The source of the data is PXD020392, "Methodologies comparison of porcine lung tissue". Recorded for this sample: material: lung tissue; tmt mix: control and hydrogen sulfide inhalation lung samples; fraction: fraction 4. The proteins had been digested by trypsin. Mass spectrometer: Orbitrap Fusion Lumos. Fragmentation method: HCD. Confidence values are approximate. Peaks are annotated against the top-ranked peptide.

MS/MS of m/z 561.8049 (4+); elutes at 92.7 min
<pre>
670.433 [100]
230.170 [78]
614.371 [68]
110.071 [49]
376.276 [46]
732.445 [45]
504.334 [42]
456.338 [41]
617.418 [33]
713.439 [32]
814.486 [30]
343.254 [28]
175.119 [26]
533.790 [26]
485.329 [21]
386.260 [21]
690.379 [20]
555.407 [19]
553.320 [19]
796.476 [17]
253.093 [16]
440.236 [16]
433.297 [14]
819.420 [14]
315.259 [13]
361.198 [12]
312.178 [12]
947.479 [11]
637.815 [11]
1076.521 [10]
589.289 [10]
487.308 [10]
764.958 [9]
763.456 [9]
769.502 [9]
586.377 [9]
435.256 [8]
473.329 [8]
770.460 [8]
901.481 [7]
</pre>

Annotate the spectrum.
110.071 is imm H, 175.119 is y1, 230.170 is cleaved tag, 312.178 is y2, 315.259 is a1, 343.254 is b1, 440.236 is y3, 456.338 is b2, 553.320 is y4, 555.407 is b3, 589.289 is y9^2, 637.815 is y10^2, 670.433 is b4, 690.379 is y5, 769.502 is b5, 819.420 is y6, 947.479 is y7, 1076.521 is y8

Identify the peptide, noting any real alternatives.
{"[TMT6plex]-ILVDVSNPTEQEHLQHR": "99%"}
Probable co-eluting peptide: [TMT6plex]-GVVEVTHDLQK[TMT6plex], 3+, precursor 561.67. Ions: 376.276 is y1, 386.260 is b2, 485.329 is b3, 504.334 is y2, 614.371 is b4, 617.418 is y3, 713.439 is b5, 732.445 is y4, 814.486 is b6